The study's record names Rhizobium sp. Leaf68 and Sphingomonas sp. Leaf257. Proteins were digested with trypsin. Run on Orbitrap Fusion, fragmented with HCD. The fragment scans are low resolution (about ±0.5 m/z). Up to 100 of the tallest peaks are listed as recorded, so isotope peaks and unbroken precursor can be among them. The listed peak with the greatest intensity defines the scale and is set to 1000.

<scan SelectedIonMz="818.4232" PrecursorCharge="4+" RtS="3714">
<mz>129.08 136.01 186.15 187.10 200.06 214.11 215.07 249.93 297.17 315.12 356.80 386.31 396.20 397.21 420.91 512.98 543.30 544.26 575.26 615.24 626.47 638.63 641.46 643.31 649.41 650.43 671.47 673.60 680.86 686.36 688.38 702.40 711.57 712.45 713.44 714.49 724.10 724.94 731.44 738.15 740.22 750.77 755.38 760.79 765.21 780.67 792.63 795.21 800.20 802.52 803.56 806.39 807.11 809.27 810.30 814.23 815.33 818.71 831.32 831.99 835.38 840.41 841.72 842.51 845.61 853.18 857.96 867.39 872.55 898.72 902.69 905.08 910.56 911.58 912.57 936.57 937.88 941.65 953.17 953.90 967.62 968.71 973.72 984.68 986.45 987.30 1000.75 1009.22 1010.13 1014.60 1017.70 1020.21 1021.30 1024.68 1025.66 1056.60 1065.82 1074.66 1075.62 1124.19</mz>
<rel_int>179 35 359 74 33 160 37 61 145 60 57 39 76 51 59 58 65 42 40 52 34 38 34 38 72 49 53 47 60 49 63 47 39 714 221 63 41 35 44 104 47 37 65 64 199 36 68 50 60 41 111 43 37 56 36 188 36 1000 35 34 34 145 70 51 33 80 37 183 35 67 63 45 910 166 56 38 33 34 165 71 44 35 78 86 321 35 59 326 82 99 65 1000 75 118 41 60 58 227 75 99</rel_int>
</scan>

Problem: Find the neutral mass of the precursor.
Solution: Applying (m/z − 1.00728) × 4 yields 3269.664 Da.

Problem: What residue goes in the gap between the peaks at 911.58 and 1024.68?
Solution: Gap: 113.10 | Match: leucine or isoleucine (L/I) | Residue mass: 113.08

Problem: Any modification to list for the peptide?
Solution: Negative.

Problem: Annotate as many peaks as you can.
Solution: 386.31: y3 +NPR; 712.45: y7; 840.41: y8 +K; 911.58: y9 +A; 1024.68: y10 +L; 984.68: y20(2+); 910.56: y27(3+); 953.17: y28(3+) +E; 986.45: y29(3+) +V; 1020.21: y30(3+) +T; 214.11: b2 +NV; 543.30: b5 +TVE; 1009.22: b20(2+); 1074.66: b21(2+) +M; 1124.19: b22(2+) +V; 297.17: b3-H2O; 186.15: a2; 814.23: precursor-H2O(4+); 713.44: y7 isotope; 912.57: y9 isotope; 1025.66: y10 isotope

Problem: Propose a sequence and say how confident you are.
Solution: {"NVTVEPPRDASHGDLATNAAMVLAKPAGTNPR": "confident"}